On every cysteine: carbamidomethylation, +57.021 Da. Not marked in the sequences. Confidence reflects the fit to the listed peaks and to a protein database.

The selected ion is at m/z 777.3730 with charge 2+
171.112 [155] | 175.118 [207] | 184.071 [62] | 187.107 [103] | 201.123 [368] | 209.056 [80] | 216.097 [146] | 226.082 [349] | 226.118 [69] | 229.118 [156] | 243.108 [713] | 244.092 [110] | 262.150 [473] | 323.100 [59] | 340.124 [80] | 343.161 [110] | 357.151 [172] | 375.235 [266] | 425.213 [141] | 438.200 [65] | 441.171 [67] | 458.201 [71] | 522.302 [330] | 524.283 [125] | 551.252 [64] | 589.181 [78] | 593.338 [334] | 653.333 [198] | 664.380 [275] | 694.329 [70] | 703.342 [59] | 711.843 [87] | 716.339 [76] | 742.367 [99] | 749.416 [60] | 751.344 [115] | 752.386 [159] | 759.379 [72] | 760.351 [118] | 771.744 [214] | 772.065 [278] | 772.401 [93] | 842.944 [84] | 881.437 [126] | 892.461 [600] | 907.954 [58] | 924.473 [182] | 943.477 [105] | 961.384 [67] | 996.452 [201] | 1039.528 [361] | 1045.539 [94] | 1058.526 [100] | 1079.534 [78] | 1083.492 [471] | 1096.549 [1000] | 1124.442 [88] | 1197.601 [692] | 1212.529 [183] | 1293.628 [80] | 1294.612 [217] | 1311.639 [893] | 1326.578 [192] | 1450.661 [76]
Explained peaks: y1 175.12; int IS 201.12; int NT 216.10; b2-NH3 226.08; b2 243.11; y2 262.15; b3-NH3 340.12; b3 357.15; y3 375.24; b4-NH3 441.17; b4 458.20; y4 522.30; y5 593.34; y6 664.38; y13-NH3++ 711.84; y8 892.46; y9 1039.53; y10-NH3 1079.53; y10 1096.55; y11 1197.60; y12-H2O 1293.63; y12-NH3 1294.61; y12 1311.64
Top candidate: NQNTGFNNAAFISR 99%
Chemical formula: C66H100N22O22 | Monoisotopic mass: 1552.7383 Da | Error: -4.4 ppm | Bonds covered: 11 of 13 | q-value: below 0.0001 | Residues whose order the peaks leave open: N1-Q2

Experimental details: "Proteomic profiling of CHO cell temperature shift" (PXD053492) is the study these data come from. The sample derives from Cricetulus griseus. Sample details: strain: CHO-K1 (monoclonal antibody producing); material: cells; medium: SFM-II; treatment: temperature shift to 31 °C. Digestion of the proteins employed trypsin. The fragmentation method was HCD, and the measurements were made on Orbitrap Eclipse.